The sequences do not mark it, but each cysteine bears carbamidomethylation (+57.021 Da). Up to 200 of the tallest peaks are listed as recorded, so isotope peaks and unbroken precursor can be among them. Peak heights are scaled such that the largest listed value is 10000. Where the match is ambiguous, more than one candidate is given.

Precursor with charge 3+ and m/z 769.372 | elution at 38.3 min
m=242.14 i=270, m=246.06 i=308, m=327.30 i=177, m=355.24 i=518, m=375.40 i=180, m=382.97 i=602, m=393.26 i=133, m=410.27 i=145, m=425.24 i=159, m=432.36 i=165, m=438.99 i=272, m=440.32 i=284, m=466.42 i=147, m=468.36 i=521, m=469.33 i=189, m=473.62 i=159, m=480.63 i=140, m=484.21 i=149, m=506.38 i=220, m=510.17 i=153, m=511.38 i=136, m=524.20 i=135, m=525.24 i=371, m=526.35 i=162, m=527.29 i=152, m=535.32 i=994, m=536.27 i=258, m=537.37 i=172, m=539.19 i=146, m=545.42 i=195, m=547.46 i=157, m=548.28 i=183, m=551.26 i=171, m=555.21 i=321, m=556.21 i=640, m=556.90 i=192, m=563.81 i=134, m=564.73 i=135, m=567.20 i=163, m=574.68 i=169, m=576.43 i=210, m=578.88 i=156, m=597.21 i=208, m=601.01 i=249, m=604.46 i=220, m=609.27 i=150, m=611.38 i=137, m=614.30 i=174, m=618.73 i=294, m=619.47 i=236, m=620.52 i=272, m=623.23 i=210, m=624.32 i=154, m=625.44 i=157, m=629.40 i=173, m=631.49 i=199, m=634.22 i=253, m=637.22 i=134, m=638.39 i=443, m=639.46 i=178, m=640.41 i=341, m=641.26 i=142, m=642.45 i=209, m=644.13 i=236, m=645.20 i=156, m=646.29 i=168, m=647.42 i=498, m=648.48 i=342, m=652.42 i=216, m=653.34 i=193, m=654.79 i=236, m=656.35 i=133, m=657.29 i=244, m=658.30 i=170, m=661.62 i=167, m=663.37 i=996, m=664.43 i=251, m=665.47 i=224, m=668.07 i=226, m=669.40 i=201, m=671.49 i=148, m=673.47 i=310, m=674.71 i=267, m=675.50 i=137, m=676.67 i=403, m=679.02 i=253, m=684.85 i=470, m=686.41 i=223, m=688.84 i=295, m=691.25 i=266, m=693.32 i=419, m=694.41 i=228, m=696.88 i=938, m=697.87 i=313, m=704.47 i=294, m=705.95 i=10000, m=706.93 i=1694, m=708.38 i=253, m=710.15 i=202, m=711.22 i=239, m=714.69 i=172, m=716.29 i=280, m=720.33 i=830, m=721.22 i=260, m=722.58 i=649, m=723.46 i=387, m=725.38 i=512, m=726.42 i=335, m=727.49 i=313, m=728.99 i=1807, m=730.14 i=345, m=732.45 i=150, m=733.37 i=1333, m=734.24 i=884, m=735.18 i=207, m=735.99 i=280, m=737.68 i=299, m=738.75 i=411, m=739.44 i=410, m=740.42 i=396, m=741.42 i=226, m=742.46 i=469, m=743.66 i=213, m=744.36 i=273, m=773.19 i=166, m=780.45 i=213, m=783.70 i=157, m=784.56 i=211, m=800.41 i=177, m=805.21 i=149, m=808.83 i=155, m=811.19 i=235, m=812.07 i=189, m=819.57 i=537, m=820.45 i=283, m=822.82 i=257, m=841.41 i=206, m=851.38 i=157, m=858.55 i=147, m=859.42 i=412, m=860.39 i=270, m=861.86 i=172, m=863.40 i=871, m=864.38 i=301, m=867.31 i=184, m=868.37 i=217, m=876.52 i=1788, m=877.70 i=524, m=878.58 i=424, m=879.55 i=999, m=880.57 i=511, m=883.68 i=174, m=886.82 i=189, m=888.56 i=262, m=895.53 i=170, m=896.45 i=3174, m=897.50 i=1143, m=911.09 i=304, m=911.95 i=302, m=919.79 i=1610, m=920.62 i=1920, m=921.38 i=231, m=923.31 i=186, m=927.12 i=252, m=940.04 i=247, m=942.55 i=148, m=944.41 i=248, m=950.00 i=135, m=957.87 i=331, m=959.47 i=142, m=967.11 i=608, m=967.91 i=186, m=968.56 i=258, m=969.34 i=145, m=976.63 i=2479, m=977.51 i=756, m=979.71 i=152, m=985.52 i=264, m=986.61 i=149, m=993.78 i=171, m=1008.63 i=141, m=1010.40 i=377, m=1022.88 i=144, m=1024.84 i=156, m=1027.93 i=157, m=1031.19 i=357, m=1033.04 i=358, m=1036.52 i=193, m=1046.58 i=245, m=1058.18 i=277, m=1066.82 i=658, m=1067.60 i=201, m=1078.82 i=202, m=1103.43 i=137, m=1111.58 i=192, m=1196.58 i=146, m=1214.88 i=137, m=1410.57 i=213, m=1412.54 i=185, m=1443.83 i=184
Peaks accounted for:
y12^2+	705.95
b9	896.45
y17^2+	976.63
y15^2+	876.52
y16^2+	919.79
b9 iso1	897.50
b9-NH3	879.55
y5	663.37
y4	535.32
y12-H2O^2+	696.88
y7	863.40
b5	468.36
b4	355.24
b9-NH3 iso1	880.57
y8	1010.40
y7 iso1	864.38
b3	242.14
y4 iso1	536.27
y5 iso1	664.43
y12	1410.57
b7	669.40
b5 iso1	469.33
Potential peptides: {"GALILSNVQPSDTM(+15.99)VTQCEAR": "confident"}
Mods: oxidation on M14
Chemical formula: C94H160N28O35S2
Explained intensity: 36%
Bond coverage: 10 of 20
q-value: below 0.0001
Precursor neutral mass: 2305.094 Da
Order not shown by the fragments: G1-L3, V8-Q9, P10-T13, V15-T16, C18-R21

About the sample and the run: The sample comes from Homo sapiens. Conditions of this sample: strain: endometrial stromal cells from menstrual blood; material: conditioned medium (secretome); treatment: sublethal H2O2 oxidative stress (senescent); time: 7 days after oxidative stress; medium: serum-free DMEM/F12, 16 h conditioning. Proteins were digested with trypsin. Acquisition instrument: LTQ Orbitrap Velos. The fragment scans are low resolution (about ±0.5 m/z).